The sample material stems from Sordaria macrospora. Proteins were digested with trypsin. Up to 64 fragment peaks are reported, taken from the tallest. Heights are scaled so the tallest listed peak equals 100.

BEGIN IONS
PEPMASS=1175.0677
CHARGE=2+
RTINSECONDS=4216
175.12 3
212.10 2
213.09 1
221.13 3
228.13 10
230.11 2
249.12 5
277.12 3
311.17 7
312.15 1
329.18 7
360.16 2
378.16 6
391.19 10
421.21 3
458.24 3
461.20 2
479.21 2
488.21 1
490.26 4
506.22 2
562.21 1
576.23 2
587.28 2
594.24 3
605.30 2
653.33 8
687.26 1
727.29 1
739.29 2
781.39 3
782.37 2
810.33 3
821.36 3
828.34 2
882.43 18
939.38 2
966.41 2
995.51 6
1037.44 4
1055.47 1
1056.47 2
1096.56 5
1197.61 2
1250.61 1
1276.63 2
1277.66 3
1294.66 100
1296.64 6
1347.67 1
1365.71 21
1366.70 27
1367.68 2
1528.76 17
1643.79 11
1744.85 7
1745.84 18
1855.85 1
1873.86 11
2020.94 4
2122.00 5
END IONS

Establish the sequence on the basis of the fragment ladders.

The neutral mass of the precursor (m/z 1175.0677, 2+) is 2348.121 Da.

Series: y; read from: C-terminus; start: water plus a proton (19.018):
y1 175.12: +156.10 = R
y3 391.19: +216.07 = a gap that could be D + T, or E + S
y4 490.26: +99.07 = V
y5 653.33: +163.07 = Y
y6 781.39: +128.06 = Q
y7 882.43: +101.04 = T
y8 995.51: +113.08 = L/I
y9 1096.56: +101.05 = T
y10 1197.61: +101.05 = T
y11 1294.66: +97.05 = P
y12 1365.71: +71.05 = A
y13 1528.76: +163.05 = Y
y14 1643.79: +115.03 = D
y15 1744.85: +101.06 = T
y? 2122.00: +377.15 = a gap, left open
Intact peptide (MH+) less the final y ion: 227.13 = a gap that could be A + R, or L/I + N, or Q + V

The b-ion series, read from the N-terminus, with a start of 1.007 (one proton):
b2 228.13: +227.12 = a gap that could be A + R, or L/I + N, or Q + V
b3 329.18: +101.05 = T
b5 605.30: +276.12 = a gap that could be E + F
b7 821.36: +216.06 = a gap that could be D + T, or E + S
b9 1055.47: +234.11 = a gap that could be A + Y, or F + S, or H + P

Putting the steps together: <gap 227.12>T<gap 276.12>TDYAPTTLTQYV<gap 216.07>R. This is not a full sequence. I and L are not distinguished.

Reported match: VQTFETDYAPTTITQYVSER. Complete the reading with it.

The gap of 227.12 is VQ, calculated 227.127.
The gap of 276.12 is FE, calculated 276.111.
The gap of 216.07 is SE, calculated 216.075.
Calculated mass 2348.117 Da; observed 2348.121 Da.

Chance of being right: 99%
Labelled peaks: 175.12 = y1, 391.19 = y3, 490.26 = y4, 653.33 = y5, 781.39 = y6, 882.43 = y7, 995.51 = y8, 1096.56 = y9, 1197.61 = y10, 1294.66 = y11, 1365.71 = y12, 1528.76 = y13, 1643.79 = y14, 1744.85 = y15, 1873.86 = y16, 2020.94 = y17, 2122.00 = y18, 228.13 = b2, 329.18 = b3, 605.30 = b5, 821.36 = b7, 1055.47 = b9, 1276.63 = y11-H2O, 1277.66 = y11-NH3, 1347.67 = y12-H2O, 1855.85 = y16-H2O, 311.17 = b3-H2O, 312.15 = b3-NH3, 458.24 = b4-H2O, 587.28 = b5-H2O, 966.41 = b8-H2O, 1037.44 = b9-H2O, 212.10 = internal QT-H2O, 221.13 = internal TF-CO, 230.11 = internal QT, 249.12 = internal TF, 277.12 = internal FE, 360.16 = internal TFE-H2O, 378.16 = internal TFE, 479.21 = internal TFET, 506.22 = internal QTFE